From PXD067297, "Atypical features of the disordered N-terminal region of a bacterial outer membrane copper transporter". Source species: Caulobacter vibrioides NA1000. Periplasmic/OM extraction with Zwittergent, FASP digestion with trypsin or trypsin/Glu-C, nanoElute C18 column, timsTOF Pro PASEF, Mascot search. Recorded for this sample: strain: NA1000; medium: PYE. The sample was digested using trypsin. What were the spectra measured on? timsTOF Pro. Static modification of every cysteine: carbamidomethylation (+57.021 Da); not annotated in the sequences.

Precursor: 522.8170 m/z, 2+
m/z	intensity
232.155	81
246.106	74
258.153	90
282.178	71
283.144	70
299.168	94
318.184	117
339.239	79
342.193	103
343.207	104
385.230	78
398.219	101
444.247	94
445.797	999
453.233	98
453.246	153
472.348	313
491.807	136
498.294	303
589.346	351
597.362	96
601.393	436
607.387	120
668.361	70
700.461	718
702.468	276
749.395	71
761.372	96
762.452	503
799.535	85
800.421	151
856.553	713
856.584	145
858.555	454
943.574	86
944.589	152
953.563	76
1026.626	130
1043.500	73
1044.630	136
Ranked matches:
1) TSGVVELVLK (99%)
Molecular formula: C47H85N11O15; Monoisotopic mass: 1043.6227 Da; Error: -3.1 ppm; Intensity explained: 34%; Species: Caulobacter vibrioides; Precursor neutral mass: 1043.619 Da; Order not fixed by the main ion series: L7-K10
Peak assignments: y4 = 472.348, y5 +E = 601.393, y6 +V = 700.461, y7 +V = 799.535, y8 +G = 856.553, y9 +S = 943.574, b3 +TSG = 246.106, b5 +VV = 444.247, b7-H2O = 668.361, p = 1044.630